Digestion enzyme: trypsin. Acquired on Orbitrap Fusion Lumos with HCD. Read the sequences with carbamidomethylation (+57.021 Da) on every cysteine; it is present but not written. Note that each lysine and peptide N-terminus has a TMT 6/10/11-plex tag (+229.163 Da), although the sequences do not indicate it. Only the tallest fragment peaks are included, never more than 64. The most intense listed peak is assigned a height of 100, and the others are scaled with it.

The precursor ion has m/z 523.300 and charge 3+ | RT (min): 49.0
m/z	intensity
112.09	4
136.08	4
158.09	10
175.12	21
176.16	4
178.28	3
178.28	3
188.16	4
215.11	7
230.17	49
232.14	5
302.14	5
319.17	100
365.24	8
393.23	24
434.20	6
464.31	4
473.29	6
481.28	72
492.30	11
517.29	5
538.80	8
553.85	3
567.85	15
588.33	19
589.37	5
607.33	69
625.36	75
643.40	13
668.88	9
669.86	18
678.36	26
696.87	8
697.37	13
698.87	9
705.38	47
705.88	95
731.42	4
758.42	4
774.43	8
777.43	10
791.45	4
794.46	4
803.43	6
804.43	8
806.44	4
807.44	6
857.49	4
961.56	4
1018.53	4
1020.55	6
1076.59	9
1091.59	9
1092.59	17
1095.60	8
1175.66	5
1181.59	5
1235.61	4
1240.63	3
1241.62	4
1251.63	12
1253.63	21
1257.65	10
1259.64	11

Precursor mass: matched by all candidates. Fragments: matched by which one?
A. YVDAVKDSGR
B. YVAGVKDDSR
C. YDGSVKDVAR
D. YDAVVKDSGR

A. How many b and y ions does each candidate match? 19 for A, 7 for B, 4 for C and 13 for D.

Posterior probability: 0.99
Peak labels:
112.09	imm(R-NH3)
136.08	imm(Y)
158.09	y1-NH3
175.12	y1
215.11	y2-NH3
230.17	intact tag
232.14	y2
302.14	y3-NH3
319.17	y3
365.24	a1
393.23	b1
434.20	y4
464.31	a2
473.29	int. KD
481.28	y7++
492.30	b2
517.29	prec-H2O+++
538.80	y8++
567.85	b6++
588.33	y9++
607.33	b3
625.36	b7++
643.40	int. DAVK
668.88	b8++
678.36	b4
774.43	y5-NH3
777.43	b5
791.45	y5
961.56	y7
1076.59	y8
1175.66	y9